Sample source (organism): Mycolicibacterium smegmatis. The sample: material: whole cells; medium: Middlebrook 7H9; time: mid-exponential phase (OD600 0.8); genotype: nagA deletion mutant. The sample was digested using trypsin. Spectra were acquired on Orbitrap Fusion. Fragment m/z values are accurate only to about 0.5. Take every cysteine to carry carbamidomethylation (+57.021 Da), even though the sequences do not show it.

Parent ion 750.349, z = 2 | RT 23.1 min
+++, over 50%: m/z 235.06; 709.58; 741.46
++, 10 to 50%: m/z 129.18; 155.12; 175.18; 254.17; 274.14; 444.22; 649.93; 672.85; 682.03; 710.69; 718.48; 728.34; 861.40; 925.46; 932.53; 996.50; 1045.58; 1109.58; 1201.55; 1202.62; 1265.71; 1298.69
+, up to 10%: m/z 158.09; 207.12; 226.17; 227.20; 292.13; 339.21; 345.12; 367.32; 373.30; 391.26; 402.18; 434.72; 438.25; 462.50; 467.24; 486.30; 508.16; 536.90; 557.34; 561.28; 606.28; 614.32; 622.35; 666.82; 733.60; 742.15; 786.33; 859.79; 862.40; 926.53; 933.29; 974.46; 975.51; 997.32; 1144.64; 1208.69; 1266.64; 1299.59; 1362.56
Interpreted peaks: y1 +R (175.18), y4 +M[+15.9949]AD (508.16), y8++ (434.72), y9 +G (925.46), y10 +A (996.50), y11 +L (1109.58), y12 +V (1208.69), y13 +G (1265.71), y14++ +P (682.03), b2 +HP (235.06), b3 +G (292.13), b4 +V (391.26), y1-NH3 (158.09), y5-NH3 (606.28), y14-H2O++ (672.85), b3-H2O (274.14), b4-H2O (373.30), b5-H2O (486.30), b6-H2O (557.34), b11-H2O (974.46), a2 (207.12), parent-H2O++ (741.46), y9 13C (926.53), b11-H2O 13C (975.51), y10 13C (997.32), y13 13C (1266.64)
Best hit: HPGVLAGSASDM[+15.9949]ADR, near certain, 99%
Modifications: oxidation on M12
Backbone bonds with an ion: 9 of 14
Observed mass: 1498.683 Da
Order not fixed by the main ion series: S8-D11, M12-D14